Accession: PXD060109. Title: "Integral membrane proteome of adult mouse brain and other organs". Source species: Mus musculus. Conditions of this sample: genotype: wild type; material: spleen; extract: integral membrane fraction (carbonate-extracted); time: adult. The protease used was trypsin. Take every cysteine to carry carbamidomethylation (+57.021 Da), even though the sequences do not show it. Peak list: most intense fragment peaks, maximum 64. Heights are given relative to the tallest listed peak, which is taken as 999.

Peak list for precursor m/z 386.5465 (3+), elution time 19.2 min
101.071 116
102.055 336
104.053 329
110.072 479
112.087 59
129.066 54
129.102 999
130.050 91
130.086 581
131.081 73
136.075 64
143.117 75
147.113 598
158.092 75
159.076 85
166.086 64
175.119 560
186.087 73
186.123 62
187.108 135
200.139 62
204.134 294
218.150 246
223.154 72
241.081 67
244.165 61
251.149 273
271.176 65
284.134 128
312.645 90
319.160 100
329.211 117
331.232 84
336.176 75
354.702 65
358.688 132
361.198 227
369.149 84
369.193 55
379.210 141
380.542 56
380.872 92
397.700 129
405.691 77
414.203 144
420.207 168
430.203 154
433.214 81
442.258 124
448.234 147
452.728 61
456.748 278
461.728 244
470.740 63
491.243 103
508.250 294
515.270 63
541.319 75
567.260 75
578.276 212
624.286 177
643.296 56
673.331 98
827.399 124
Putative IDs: unknown
Precursor neutral mass: 1156.618 Da